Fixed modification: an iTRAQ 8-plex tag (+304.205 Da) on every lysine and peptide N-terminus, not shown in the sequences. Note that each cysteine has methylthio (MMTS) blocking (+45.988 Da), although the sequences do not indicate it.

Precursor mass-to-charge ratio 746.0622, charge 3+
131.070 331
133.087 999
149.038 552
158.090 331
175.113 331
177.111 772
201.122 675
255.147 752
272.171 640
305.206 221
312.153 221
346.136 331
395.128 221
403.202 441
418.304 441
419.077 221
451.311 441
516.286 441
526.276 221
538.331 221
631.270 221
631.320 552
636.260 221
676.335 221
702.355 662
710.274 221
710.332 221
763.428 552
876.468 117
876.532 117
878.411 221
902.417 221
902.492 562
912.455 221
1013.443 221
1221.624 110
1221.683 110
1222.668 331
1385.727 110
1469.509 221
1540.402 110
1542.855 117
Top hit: IEESITEDLSLADLMPR
P(correct): 0.90
Molecular formula: C89[13C]7H162N23[15N]O34S; Mass error: +1.6 ppm; Share of listed intensity explained: 32%; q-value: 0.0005; Source protein: Exosome RNA helicase MTR4 (MTREX, P42285); Observed mass: 2235.165 Da; Order not fixed by the main ion series: E2-S4, I5-D8, S10-L11, D13-M15, P16-R17
Interpreted peaks:
272.171 → y2
631.320 → y5
702.355 → y6
902.492 → y8
418.304 → b1
763.428 → b4
1221.624 → b8
158.090 → y1-NH3
255.147 → y2-NH3

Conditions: The sample was obtained from Homo sapiens. Experimental condition: strain: Calu-3; material: cells. The protease used was trypsin. Instrument = TripleTOF 5600.